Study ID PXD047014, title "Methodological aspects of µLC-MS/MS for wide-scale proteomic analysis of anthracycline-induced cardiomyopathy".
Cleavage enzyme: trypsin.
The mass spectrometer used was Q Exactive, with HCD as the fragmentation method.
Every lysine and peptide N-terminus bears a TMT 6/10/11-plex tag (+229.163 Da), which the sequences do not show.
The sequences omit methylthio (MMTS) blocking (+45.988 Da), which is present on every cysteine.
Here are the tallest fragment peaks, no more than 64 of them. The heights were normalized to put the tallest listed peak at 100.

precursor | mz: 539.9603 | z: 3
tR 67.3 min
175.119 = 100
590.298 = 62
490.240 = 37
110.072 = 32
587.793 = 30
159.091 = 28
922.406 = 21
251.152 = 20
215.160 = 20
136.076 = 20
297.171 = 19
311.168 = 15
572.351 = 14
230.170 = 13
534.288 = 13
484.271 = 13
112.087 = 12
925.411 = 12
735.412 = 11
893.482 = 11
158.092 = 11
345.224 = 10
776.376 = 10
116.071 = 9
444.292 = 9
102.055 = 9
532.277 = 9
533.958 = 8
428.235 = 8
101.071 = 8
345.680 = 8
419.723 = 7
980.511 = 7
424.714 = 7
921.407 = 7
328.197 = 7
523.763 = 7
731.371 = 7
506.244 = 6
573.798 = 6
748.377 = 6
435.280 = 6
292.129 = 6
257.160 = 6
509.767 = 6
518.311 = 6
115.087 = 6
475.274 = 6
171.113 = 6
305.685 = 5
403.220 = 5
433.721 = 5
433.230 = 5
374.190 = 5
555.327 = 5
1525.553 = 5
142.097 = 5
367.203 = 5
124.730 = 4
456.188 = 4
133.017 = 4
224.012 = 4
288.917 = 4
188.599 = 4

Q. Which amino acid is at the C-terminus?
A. R (arginine).

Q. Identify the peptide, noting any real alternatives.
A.
1) RDHSGTYQVAVR (0.99)

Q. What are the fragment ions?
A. 175.119 is y1+; 110.072 is imm. H; 587.793 is b8++; 251.152 is b2++; 136.076 is imm. Y; 311.168 is b3-NH3++; 572.351 is y5+; 230.170 is whole tag; 534.288 is p-NH3+++; 484.271 is b2-NH3+; 112.087 is imm. R-NH3; 735.412 is y6+; 893.482 is y8+; 158.092 is y1-NH3+; 345.224 is y3+; 444.292 is y4+; 533.958 is p-H2O+++; 101.071 is imm. Q; 980.511 is y9+; 328.197 is y3-NH3+; 523.763 is b7++; 292.129 is internal-YQ; 257.160 is y2-NH3+; 171.113 is internal-VA; 433.721 is b6-NH3++; 433.230 is b6-H2O++; 555.327 is y5-NH3+

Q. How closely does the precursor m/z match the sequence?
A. The computed m/z is 539.9601; the error is therefore +0.3 ppm.